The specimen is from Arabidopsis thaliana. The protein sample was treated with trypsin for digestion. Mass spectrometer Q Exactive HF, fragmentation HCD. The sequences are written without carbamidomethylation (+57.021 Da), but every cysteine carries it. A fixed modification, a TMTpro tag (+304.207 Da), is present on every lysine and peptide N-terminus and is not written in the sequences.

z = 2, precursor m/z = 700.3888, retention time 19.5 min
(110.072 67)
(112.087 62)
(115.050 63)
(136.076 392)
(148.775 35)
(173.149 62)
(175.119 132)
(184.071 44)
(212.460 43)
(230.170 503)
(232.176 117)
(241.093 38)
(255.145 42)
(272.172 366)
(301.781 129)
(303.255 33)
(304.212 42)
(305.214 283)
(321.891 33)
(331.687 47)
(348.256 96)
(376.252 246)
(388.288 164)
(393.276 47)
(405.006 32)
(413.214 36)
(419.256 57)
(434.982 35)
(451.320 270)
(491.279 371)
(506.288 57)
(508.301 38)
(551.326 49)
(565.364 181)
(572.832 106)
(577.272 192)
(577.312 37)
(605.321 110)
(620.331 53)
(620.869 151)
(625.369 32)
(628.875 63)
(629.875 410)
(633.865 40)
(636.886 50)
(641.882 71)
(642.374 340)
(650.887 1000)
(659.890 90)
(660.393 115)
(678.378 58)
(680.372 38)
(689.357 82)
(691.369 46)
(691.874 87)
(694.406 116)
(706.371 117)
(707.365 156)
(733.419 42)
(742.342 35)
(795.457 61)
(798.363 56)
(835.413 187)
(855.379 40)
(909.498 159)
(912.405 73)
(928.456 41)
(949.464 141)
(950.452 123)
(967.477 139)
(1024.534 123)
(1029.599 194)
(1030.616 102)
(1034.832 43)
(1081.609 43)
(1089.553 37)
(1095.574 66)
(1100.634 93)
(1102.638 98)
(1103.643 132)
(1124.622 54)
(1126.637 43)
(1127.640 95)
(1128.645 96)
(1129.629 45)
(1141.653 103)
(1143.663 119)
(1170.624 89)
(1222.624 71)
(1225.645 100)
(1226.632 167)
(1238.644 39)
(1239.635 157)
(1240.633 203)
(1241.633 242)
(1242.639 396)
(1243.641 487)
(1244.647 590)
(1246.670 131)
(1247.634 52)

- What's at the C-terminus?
  K (lysine).

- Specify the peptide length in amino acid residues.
  7 residues in total.

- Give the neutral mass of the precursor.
  Subtract 1.00728 from the m/z and multiply the result by 2: 1398.763 Da.

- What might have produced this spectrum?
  {"ADNTENK": "99%"}

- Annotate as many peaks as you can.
  451.32: y1
565.36: y2
694.41: y3
795.46: y4
909.50: y5
1024.53: y6
376.25: b1
491.28: b2
605.32: b3
706.37: b4
835.41: b5
949.46: b6
348.26: a1
678.38: a4
691.87: precursor-NH3^2
305.21: cleaved tag

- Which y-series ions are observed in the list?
  y1, y2, y3, y4, y5 and y6.

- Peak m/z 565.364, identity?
  You are looking at y2 at m/z 565.364, which corresponds to the last 2 residues (NK), charge 1+.

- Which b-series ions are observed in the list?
  b1, b2, b3, b4, b5 and b6.